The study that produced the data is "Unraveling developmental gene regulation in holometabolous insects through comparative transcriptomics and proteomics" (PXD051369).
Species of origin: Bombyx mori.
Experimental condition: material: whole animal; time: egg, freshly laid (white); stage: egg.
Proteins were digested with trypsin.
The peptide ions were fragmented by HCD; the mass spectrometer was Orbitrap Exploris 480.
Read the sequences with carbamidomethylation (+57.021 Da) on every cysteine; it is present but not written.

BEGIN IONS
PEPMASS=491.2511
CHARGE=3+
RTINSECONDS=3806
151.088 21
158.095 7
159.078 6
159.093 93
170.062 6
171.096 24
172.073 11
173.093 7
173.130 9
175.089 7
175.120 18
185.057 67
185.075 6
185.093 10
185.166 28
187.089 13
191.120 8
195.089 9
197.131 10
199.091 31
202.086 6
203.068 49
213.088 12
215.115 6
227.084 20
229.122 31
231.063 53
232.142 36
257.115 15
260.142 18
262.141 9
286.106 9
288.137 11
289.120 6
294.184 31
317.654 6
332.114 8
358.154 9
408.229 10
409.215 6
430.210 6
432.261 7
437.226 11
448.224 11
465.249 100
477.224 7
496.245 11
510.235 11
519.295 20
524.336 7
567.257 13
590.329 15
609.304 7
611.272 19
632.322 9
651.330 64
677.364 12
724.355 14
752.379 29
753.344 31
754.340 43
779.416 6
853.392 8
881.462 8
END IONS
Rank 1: GHESVVWSASLSGR
Estimated confidence: secure, 99%
Chemical formula: C63H98N20O21; Calculated mass: 1470.7215 Da; Precursor error: +6.7 ppm; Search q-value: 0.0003; Neutral mass: 1470.731 Da
Peaks accounted for: 151.088 (y3-H2O++), 158.095 (y1-NH3), 159.093 (imm. W), 175.120 (y1), 195.089 (b2), 215.115 (y2-NH3), 232.142 (y2), 432.261 (y4), 510.235 (b5), 519.295 (y5), 590.329 (y6), 609.304 (b6), 677.364 (y7)
Another precursor seems to contribute: DDTWGNFK [z=2] - 231.063 (b2), 294.184 (y2), 332.114 (b3), 408.229 (y3), 465.249 (y4), 651.330 (y5), 752.379 (y6)